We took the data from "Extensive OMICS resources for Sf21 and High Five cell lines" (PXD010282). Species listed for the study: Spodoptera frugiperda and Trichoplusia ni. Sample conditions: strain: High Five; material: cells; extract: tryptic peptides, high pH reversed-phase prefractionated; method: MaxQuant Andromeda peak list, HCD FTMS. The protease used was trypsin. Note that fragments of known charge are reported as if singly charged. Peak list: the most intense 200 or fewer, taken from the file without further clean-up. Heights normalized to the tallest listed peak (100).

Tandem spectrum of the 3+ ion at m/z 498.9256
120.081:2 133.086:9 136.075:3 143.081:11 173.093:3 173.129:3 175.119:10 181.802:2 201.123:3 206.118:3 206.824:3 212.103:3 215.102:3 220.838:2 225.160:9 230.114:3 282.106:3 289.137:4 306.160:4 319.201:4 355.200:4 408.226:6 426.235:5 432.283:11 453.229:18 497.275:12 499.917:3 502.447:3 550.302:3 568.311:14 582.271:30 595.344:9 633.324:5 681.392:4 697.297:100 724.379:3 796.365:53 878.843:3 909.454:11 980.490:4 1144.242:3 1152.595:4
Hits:
  AASLATALVDEFMR | 99%
Calculated monoisotopic mass: 1493.7548 Da | Precursor error: +0.1 ppm | Stretches of unproven order: L4-T6
Peak annotations: 697.30 is y5, 796.37 is y6, 582.27 is y4, 453.23 is y3, 568.31 is b7-H2O, 497.28 is b6-H2O, 909.45 is y7, 143.08 is b2, 175.12 is y1, 980.49 is y8, 681.39 is b8-H2O, 306.16 is y2, 289.14 is y2-NH3, 173.09 is int. AT, 173.13 is int. SL-CO, 215.10 is int. VD, 230.11 is b3, 201.12 is int. SL, 212.10 is b3-H2O, 120.08 is imm. F